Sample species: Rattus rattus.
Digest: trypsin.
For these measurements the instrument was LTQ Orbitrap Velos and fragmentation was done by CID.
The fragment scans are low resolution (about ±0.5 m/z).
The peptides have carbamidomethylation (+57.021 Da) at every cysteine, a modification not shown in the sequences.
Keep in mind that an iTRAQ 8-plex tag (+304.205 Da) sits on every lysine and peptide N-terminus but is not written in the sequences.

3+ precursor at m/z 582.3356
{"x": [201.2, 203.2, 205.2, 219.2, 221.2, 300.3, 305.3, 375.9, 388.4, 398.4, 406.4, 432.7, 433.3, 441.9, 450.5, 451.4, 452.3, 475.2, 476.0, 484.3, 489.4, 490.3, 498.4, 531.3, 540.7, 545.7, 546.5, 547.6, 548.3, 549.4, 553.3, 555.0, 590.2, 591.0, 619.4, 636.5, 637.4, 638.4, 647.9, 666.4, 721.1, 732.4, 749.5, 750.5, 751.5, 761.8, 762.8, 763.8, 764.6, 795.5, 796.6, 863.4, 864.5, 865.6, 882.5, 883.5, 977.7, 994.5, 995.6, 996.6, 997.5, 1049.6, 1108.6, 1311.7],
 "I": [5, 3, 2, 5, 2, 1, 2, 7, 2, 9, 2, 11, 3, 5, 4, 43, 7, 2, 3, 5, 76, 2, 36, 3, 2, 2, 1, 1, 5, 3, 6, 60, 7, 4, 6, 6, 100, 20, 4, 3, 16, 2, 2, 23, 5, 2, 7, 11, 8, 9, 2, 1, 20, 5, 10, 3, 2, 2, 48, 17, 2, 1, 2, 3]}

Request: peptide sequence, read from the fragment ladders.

The 3+ precursor at m/z 582.3356 corresponds to a neutral mass of 1743.985 Da.

y series, C-terminal end first, starting from the mass of water plus a proton (19.018):
y1 451.4: +432.4 = K(+304.21)
y(n) 637.4: +186.0 = possibly W, or A + D, or E + G, or S + V
y(n) 750.5: +113.1 = L/I
Last y ion to whole peptide (MH+): 994.5 = a gap, left open

b ladder, read from the N-terminal end, beginning with a proton (1.007):
b1 406.4: +405.4 = T with the terminal +304.21
b2 553.3: +146.9 = maybe F, or M(+15.99)
b3 666.4: +113.1 = L/I
b4 795.5: +129.1 = E
b5 882.5: +87.0 = S
b6 995.6: +113.1 = L/I
b7 1108.6: +113.0 = L/I
Step from the last b ion to MH+ less water: 618.4 = possibly K(+304.21) + W

Sequence with mass gaps: T<gap 146.9>LESLL<gap 186.0>K. Any L could be I.

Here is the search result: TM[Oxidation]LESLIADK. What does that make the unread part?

M[Oxidation] weighs 147.035, for the gap of 146.9.
AD weighs 186.064, for the gap of 186.0.
Its calculated mass is 1743.990 Da, and the precursor gives 1743.985.

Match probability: 99%
Peak identities: 451.4: y1, 637.4: y3, 750.5: y4, 375.9: y4^2+, 476.0: y6^2+, 406.4: b1, 553.3: b2, 666.4: b3, 795.5: b4, 398.4: b4^2+, 882.5: b5, 441.9: b5^2+, 995.6: b6, 498.4: b6^2+, 1108.6: b7, 555.0: b7^2+, 647.9: b9^2+, 548.3: y2-18, 619.4: y3-18, 732.4: y4-18, 531.3: y7-18^2+, 864.5: b5-18, 489.4: b6-18^2+, 432.7: b5-18^2+ or y5^2+, 452.3: y1 isotope, 751.5: y4 isotope, 796.6: b4 isotope, 865.6: b5-18 isotope, 883.5: b5 isotope, 996.6: b6 isotope